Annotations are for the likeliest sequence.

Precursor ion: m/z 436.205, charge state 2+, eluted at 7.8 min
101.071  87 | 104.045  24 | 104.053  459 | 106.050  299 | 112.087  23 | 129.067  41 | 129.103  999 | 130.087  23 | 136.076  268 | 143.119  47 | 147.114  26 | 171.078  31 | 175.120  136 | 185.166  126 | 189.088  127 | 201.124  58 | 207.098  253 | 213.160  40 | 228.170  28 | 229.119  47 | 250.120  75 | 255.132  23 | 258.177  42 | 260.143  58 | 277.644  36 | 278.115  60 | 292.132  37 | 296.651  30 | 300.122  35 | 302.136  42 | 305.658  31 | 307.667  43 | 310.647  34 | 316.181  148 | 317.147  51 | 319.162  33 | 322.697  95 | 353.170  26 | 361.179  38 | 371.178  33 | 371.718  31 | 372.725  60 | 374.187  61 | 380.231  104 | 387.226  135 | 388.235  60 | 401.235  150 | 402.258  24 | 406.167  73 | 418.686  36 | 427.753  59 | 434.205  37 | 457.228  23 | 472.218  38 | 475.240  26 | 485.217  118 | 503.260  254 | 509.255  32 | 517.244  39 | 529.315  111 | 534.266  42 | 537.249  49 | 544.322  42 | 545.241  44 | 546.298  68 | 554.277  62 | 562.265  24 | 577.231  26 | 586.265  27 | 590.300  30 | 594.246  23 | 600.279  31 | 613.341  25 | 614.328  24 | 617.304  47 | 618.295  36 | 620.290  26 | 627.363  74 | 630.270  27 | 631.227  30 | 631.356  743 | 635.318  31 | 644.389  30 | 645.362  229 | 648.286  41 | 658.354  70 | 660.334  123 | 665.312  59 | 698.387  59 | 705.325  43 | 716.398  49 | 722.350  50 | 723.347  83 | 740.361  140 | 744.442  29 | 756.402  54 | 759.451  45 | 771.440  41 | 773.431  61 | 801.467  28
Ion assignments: y1 (106.050), y2 (207.098), y6 (740.361), b2 (260.143), b3 (374.187), b4 (537.249), b5 (665.312), y2-18 (189.088), y3-18 (317.147), y6-18 (722.350), b5-17 (648.286), a4 (509.255), internal KNYQ (534.266), Imm-Q (101.071), Imm-M (104.053), Imm-Y (136.076)
Top candidate: MKNYQTS [98%]
Formula: C36H58N10O13S; Theoretical neutral mass: 870.3906 Da; Intensity explained: 25%; Backbone bonds with an ion: 6 of 6; Measured neutral mass: 870.395 Da; Cleavage: one end was not made by the enzyme; Order taken from the database: none

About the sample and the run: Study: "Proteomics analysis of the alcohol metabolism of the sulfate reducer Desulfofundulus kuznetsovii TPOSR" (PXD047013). The sample analysed here came from Desulfofundulus sp. TPOSR. Recorded for this sample: strain: TPOSR (DSM 110707); genome: GCF_011393055.1; material: cells; treatment: methanol (20 mM) as electron donor; time: mid-exponential phase. Proteins were proteolysed with trypsin. The fragmentation method was HCD, and the measurements were made on Orbitrap Exploris 480.